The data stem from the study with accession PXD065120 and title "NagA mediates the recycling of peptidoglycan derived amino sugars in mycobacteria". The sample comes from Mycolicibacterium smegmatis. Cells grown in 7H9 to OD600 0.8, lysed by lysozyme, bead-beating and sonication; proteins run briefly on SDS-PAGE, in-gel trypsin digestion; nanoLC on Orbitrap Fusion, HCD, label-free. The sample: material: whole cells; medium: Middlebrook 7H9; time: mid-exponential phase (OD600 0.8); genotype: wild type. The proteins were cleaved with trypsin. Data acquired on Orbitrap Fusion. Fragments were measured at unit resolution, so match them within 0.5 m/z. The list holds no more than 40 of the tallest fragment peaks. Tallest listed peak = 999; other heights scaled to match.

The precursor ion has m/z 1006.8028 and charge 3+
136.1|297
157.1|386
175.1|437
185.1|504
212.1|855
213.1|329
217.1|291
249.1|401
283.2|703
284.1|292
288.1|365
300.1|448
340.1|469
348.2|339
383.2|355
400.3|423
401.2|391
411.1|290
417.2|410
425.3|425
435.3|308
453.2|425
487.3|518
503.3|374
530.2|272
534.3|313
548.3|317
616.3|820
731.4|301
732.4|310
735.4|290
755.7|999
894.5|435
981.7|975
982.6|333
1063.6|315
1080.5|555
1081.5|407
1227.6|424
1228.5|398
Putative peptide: IADTFVSC(cam)YPNAGLPNAFGEYDESPKR
Conf.: 99%
Modified residues: carbamidomethylation on C8 | Chemical formula: C134H196N34O44S | Calculated monoisotopic mass: 3017.3865 Da | Matched intensity: 53% | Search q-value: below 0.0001 | Protein: Methionine synthase (metH, A0QZX6) | Location: 275-301 | Taxon: Mycolicibacterium smegmatis | Observed mass: 3017.387 Da | Residues whose order the peaks leave open: I1-A2, T4-F5, V6-Y9, P10-A17, G19-E20, P25-K26
Marked peaks: 136.1 -> immonium Y, 157.1 -> y1-18 or a2, 175.1 -> y1, 185.1 -> b2, 300.1 -> b3, 383.2 -> b4-18 or y3-17, 400.3 -> y3, 487.3 -> y4, 530.2 -> b5-18, 548.3 -> b5, 616.3 -> y5, 731.4 -> y6, 755.7 -> y13^2+ or b14^2+, 894.5 -> y7, 981.7 -> y18^2+, 1080.5 -> y9, 1081.5 -> y9 M+1, 1227.6 -> y10, 1228.5 -> y10 M+1